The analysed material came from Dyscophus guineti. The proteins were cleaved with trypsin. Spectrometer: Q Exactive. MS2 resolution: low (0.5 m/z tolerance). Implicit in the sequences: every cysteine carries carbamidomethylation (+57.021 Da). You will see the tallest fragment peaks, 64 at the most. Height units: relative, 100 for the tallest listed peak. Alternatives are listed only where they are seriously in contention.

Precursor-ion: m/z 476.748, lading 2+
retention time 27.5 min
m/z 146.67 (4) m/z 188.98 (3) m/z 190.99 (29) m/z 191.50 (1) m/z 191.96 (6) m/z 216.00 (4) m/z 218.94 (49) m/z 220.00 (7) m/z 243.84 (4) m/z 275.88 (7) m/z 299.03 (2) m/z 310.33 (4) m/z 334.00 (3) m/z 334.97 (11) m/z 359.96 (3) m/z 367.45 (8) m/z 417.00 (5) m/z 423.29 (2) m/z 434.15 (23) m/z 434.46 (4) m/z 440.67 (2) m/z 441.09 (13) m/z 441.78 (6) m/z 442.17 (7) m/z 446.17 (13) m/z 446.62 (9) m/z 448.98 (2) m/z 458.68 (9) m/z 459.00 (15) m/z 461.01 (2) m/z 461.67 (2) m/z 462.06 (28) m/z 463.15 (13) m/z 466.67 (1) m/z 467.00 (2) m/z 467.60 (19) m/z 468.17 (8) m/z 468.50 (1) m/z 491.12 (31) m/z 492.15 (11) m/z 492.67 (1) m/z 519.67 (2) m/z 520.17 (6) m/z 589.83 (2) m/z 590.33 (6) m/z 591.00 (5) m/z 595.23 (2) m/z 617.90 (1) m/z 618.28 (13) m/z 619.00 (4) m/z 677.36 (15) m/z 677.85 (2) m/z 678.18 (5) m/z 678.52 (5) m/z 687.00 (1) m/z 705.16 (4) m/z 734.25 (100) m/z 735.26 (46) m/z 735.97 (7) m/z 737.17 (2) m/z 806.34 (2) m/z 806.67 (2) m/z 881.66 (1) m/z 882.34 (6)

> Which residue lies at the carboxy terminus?
Lysine, i.e. K.

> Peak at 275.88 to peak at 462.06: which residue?
The gap comes to 186.18. The residue that fits is tryptophan (W), residue mass 186.08.

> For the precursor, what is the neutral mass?
Multiplying (m/z − 1.00728) by 2 gives a neutral mass of 951.481 Da.

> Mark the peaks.
190.99: a_2
218.94: b_2
275.88: b_3
334.97: y_3
367.45: y_7(2+)
417.00: y_4-NH3
434.15: y_4
441.09: y_8(2+)
462.06: b_4
467.60: p-H2O(2+)
491.12: y_5
492.15: y_5 M+1
618.28: b_6
677.36: y_6
705.16: b_7
734.25: y_7
735.26: y_7 M+1

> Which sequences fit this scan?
{"AFGWGVSTK": "99%"}